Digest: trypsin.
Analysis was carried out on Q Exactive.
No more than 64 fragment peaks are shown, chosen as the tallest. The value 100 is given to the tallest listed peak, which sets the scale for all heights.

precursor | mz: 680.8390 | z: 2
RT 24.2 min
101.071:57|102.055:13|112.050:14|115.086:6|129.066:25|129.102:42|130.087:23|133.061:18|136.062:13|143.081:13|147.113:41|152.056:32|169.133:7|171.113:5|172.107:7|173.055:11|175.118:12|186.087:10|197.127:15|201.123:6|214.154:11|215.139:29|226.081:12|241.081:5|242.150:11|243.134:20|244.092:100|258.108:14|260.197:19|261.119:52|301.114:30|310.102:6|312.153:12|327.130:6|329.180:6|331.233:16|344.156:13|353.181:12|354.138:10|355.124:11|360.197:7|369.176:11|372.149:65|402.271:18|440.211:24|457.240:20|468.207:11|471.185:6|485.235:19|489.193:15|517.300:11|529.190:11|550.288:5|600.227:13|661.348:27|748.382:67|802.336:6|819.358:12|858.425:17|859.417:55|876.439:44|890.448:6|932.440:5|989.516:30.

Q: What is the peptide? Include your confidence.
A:
- AGDQIQSGSDAAIK - very strong, 99%

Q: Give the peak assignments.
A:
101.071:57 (a2)|102.055:13 (?)|112.050:14 (?)|115.086:6 (int AA-CO)|129.066:25 (b2)|129.102:42 (y1-H2O)|130.087:23 (y1-NH3)|133.061:18 (?)|136.062:13 (?)|143.081:13 (int AA)|147.113:41 (y1)|152.056:32 (?)|169.133:7 (?)|171.113:5 (?)|172.107:7 (?)|173.055:11 (int GD)|175.118:12 (?)|186.087:10 (?)|197.127:15 (?)|201.123:6 (?)|214.154:11 (int QI-CO)|215.139:29 (?)|226.081:12 (b3-H2O)|241.081:5 (?)|242.150:11 (int QI)|243.134:20 (?)|244.092:100 (b3)|258.108:14 (int DAA)|260.197:19 (y2)|261.119:52 (?)|301.114:30 (int GDQ)|310.102:6 (?)|312.153:12 (?)|327.130:6 (?)|329.180:6 (int IQS)|331.233:16 (y3)|344.156:13 (a4)|353.181:12 (?)|354.138:10 (b4-H2O)|355.124:11 (b4-NH3)|360.197:7 (?)|369.176:11 (?)|372.149:65 (b4)|402.271:18 (y4)|440.211:24 (?)|457.240:20 (a5)|468.207:11 (b5-NH3)|471.185:6 (?)|485.235:19 (b5)|489.193:15 (?)|517.300:11 (y5)|529.190:11 (?)|550.288:5 (y11-H2O++)|600.227:13 (?)|661.348:27 (y7)|748.382:67 (y8)|802.336:6 (?)|819.358:12 (?)|858.425:17 (y9-H2O)|859.417:55 (y9-NH3)|876.439:44 (y9)|890.448:6 (?)|932.440:5 (?)|989.516:30 (y10).

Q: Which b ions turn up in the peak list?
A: b2, b3, b4 and b5.

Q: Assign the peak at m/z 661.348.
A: The ion y7 accounts for m/z 661.348: the last 7 residues (GSDAAIK), charge 1+.